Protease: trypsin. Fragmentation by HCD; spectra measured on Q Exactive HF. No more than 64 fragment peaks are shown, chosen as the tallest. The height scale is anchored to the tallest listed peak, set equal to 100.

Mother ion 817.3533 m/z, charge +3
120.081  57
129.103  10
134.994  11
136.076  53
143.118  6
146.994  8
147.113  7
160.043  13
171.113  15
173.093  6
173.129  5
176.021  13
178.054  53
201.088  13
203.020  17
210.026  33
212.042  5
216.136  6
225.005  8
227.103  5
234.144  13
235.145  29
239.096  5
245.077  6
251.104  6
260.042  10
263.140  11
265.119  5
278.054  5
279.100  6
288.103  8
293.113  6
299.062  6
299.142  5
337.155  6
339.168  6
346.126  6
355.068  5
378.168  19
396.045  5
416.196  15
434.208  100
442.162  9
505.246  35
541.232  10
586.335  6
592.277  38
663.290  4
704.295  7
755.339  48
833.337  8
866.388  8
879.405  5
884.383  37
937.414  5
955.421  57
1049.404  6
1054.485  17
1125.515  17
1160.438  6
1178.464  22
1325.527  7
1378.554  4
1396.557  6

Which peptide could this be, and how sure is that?
  VYDYYETDEFAVAEYSAPCSK (confident)

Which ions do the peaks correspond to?
147.113 is y1 +K, 234.144 is y2 +S, 337.155 is y3 +C, 434.208 is y4 +P, 505.246 is y5 +A, 592.277 is y6 +S, 755.339 is y7 +Y, 884.383 is y8 +E, 955.421 is y9 +A, 1054.485 is y10 +V, 1125.515 is y11 +A, 263.140 is b2 +VY, 378.168 is b3 +D, 541.232 is b4 +Y, 704.295 is b5 +Y, 833.337 is b6 +E, 1049.404 is b8 +TD, 1178.464 is b9 +E, 1325.527 is b10 +F, 1396.557 is b11 +A, 129.103 is y1-H2O, 216.136 is y2-H2O, 416.196 is y4-H2O, 937.414 is y9-H2O, 1160.438 is b9-H2O, 1378.554 is b11-H2O, 235.145 is a2, 143.118 is internal-AV-CO, 171.113 is internal-AV, 173.093 is internal-AE-CO, 201.088 is internal-AE, 245.077 is internal-DE, 251.104 is internal-YS, 265.119 is internal-YE-CO, 279.100 is internal-YD, 288.103 is internal-PCS, 293.113 is internal-YE, 346.126 is internal-ETD, 442.162 is internal-YDY, 120.081 is immonium F, 136.076 is immonium Y

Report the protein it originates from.
Alpha-2-macroglobulin (A2M, Q7SIH1, Bos taurus), residues 1485 to 1505.

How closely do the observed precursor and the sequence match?
The theoretical m/z is 817.3509, which gives an error of +3.0 ppm.